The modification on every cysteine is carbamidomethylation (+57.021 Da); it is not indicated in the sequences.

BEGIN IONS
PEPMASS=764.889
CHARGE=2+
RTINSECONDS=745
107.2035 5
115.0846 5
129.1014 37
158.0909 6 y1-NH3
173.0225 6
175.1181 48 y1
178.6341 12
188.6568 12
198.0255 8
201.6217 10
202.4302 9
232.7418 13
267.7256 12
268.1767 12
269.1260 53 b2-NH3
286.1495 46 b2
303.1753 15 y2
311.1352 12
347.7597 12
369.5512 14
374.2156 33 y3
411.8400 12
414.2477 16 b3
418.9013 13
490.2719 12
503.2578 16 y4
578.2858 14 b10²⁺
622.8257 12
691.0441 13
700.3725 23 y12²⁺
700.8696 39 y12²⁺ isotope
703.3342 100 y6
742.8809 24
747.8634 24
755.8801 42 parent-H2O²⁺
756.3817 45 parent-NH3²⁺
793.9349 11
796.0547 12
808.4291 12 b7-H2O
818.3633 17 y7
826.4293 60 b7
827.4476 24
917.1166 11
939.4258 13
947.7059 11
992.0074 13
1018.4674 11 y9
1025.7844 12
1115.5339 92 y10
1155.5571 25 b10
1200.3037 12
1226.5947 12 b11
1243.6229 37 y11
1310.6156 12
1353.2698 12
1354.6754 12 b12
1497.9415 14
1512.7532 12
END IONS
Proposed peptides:
* ERKPTVDAEEAQR: 0.99
Mods: none
Molecular formula: C62H105N21O24
Intensity explained: 63%

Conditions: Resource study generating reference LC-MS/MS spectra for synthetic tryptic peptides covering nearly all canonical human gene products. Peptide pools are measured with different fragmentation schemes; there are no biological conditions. Fragmented using HCD. Sample: chemically synthesised peptides.